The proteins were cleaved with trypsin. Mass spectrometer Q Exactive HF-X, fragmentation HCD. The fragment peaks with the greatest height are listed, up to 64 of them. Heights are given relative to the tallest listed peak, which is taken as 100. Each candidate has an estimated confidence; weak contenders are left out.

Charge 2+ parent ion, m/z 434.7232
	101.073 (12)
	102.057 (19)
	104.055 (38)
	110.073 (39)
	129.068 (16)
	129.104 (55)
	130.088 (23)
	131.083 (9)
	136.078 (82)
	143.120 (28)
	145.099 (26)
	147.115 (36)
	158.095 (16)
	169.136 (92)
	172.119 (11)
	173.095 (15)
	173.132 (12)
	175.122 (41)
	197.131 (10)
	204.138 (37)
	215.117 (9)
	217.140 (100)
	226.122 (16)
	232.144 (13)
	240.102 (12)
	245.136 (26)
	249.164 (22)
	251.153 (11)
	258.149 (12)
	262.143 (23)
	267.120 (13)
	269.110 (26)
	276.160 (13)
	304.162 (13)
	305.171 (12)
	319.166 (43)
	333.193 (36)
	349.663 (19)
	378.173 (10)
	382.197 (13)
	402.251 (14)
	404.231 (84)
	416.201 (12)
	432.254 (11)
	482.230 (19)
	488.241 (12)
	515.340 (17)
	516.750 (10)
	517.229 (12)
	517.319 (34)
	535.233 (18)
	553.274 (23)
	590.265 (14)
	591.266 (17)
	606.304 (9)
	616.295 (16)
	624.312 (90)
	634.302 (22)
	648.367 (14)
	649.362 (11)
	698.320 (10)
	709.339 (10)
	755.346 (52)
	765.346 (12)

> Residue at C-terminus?
Lysine (K).

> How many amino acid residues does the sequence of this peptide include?
It contains 8 residues.

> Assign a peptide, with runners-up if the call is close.
LMAAGYDK
Estimated probability: 99%

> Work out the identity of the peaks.
147.115 y_1 +K, 262.143 y_2 +D, 482.230 y_4 +GY, 553.274 y_5 +A, 624.312 y_6 +A, 755.346 y_7 +M, 378.173 y_7(2+), 245.136 b_2 +LM, 129.104 y_1-H2O, 130.088 y_1-NH3, 606.304 y_6-H2O, 217.140 a_2, 104.055 imm M, 136.078 imm Y

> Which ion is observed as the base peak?
m/z 217.140 = a_2; the first 2 residues (LM), charge 1+, minus CO.

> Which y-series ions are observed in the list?
y1, y2, y4, y5, y6 and y7.